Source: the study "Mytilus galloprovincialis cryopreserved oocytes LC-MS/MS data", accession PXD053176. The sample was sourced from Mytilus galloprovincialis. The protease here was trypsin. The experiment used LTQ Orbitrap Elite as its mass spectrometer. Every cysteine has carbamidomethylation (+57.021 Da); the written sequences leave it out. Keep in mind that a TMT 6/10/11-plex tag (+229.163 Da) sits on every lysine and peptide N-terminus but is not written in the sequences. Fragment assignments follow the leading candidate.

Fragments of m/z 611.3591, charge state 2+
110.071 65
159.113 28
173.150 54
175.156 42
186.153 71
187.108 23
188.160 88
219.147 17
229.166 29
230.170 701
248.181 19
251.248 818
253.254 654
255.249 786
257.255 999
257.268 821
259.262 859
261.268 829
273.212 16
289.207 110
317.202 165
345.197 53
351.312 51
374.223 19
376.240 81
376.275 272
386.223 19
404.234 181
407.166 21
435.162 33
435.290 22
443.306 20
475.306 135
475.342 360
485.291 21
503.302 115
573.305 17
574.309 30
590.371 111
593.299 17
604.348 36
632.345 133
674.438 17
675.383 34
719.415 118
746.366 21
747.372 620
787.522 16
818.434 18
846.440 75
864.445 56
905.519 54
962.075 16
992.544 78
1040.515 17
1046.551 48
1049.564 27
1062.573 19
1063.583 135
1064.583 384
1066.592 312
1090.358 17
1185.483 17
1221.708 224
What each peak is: y(1) +K 376.275 | y(2) +V 475.342 | y(3) +D 590.371 | y(4) +E 719.415 | y(6) +SV 905.519 | b(1) +S 317.202 | b(2) +S 404.234 | b(3) +V 503.302 | b(4) +E 632.345 | b(5) +D 747.372 | b(6) +V 846.440 | b(2)-H2O 386.223 | b(3)-H2O 485.291 | a(1) 289.207 | a(2) 376.240 | a(3) 475.306 | a(4) 604.348 | precursor 1221.708 | cleaved tag 230.170
Hits:
* SSVEDVK (0.99)
Molecular formula: C47[13C]8H94N10[15N]2O18
Calculated monoisotopic mass: 1220.7018 Da
Precursor mass error: +1.5 ppm
Matched intensity: 31%
Species: Mytilus galloprovincialis
Observed mass: 1220.704 Da